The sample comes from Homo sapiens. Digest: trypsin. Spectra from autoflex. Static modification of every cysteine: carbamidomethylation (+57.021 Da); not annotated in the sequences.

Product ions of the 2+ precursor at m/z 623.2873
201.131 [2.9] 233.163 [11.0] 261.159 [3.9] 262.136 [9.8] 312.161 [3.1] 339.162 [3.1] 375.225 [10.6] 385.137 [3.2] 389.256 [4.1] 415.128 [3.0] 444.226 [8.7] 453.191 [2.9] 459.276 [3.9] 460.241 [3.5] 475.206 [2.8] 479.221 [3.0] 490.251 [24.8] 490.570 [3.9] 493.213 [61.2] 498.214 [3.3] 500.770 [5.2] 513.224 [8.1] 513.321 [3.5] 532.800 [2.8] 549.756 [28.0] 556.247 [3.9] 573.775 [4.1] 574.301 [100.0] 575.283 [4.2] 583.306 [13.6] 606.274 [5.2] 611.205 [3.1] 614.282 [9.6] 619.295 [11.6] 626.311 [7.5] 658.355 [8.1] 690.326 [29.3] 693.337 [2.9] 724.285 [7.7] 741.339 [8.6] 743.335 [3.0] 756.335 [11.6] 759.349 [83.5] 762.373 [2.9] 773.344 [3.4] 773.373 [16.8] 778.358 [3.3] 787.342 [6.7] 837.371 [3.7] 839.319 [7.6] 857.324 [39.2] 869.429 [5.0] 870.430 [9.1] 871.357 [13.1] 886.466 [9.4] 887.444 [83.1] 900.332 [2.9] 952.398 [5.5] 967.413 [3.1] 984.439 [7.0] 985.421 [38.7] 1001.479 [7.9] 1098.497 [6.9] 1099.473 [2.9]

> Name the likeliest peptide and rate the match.
FIKS[+79.9663]AEDLDK
Posterior probability: 0.99
Also possible: none

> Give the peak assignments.
a2 = 233.16 | b2 = 261.16 | y2 = 262.14 | y3 = 375.23 | b3 = 389.26 | y8-H3PO4 2+ = 444.23 | y4 = 490.25 | y8 2+ = 493.21 | y9-H3PO4 2+ = 500.77 | y9 2+ = 549.76 | b4 = 556.25 | precursor-H3PO4 2+ = 574.30 | precursor-H2O 2+ = 614.28 | y5 = 619.30 | b6-H3PO4 = 658.36 | y6 = 690.33 | b6 = 756.34 | y7-H3PO4 = 759.35 | b7-H3PO4 = 773.37 | y7-H2O = 839.32 | y7 = 857.32 | b7 = 871.36 | b8-H3PO4 = 886.47 | y8-H3PO4 = 887.44 | b8-NH3 = 967.41 | b8 = 984.44 | y8 = 985.42 | b9-H3PO4 = 1001.48 | y9 = 1098.50 | b9 = 1099.47

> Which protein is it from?
Glutathione S-transferase A1 (GSTA1, P08263), residues 34 to 43 (shared; other genes: 1).

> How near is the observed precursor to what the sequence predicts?
The calculated m/z comes out at 623.2918, for an error of -7.2 ppm.

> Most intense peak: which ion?
That's precursor-H3PO4 2+ at m/z 574.301, in other words the whole peptide after loss of phosphoric acid.

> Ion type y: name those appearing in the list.
y2, y3, y4, y5, y6, y7, y8 and y9.